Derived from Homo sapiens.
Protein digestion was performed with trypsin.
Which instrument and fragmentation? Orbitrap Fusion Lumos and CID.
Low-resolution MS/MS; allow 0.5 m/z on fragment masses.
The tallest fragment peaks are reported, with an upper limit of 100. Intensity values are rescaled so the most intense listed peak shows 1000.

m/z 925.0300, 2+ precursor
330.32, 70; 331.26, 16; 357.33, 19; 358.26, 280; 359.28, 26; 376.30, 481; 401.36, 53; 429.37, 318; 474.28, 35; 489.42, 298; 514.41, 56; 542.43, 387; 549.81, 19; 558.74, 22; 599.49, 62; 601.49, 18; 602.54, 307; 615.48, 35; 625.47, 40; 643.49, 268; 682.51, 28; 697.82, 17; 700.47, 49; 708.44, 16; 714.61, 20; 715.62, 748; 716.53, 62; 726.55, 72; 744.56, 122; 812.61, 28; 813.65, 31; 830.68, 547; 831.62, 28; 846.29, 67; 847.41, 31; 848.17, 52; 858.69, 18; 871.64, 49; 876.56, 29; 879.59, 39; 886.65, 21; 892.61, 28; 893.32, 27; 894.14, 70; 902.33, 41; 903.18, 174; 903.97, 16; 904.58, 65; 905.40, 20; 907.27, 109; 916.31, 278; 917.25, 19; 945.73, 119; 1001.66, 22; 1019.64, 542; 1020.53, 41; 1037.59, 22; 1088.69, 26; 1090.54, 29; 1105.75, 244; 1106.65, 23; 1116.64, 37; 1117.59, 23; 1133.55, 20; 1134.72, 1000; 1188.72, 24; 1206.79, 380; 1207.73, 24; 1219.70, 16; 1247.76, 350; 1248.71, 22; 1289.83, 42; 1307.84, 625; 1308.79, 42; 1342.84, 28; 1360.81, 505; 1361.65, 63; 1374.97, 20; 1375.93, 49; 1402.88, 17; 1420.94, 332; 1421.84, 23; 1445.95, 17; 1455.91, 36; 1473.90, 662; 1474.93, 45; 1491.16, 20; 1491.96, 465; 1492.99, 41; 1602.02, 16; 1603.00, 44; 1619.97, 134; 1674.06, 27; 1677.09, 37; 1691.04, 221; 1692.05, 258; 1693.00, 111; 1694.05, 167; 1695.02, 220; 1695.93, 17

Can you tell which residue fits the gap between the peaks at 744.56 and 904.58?
It works out to 160.02, which fits cysteine (C) with carbamidomethylation (residue mass 160.03).

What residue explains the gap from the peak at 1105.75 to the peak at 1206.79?
Delta = 101.04; match: threonine (T) (residue mass 101.05).

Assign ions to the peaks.
376.30 is y1, 489.42 is y2, 602.54 is y3, 715.62 is y4, 830.68 is y5, 945.73 is y6, 1105.75 is y7, 1206.79 is y8, 1307.84 is y9, 1420.94 is y10, 1491.96 is y11, 358.26 is b1, 429.37 is b2, 542.43 is b3, 643.49 is b4, 744.56 is b5, 904.58 is b6, 1019.64 is b7, 1134.72 is b8, 1247.76 is b9, 1360.81 is b10, 1473.90 is b11, 812.61 is y5-18, 813.65 is y5-17, 1088.69 is y7-17, 1188.72 is y8-18, 1289.83 is y9-18, 1402.88 is y10-18, 625.47 is b4-18, 726.55 is b5-18, 886.65 is b6-18, 1001.66 is b7-18, 1116.64 is b8-18, 1342.84 is b10-18, 1455.91 is b11-18, 330.32 is a1, 401.36 is a2, 514.41 is a3, 615.48 is a4, 876.56 is a6, 916.31 is prec-18(2+), 831.62 is y5 M+1, 905.40 is b6 M+1, 1020.53 is b7 M+1, 1207.73 is y8 M+1, 1248.71 is b9 M+1, 1308.79 is y9 M+1, 1361.65 is b10 M+1, 1421.84 is y10 M+1, 1492.99 is y11 M+1

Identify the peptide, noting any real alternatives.
  [TMT6plex]-QALTTC[Carbamidomethyl]DDILIK[TMT6plex], 99%

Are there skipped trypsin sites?
The peptide contains none.

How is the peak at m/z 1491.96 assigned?
Ion: y11. m/z: 1491.96. Corresponds to the last 11 residues (ALTTCDDILIK), charge 1+.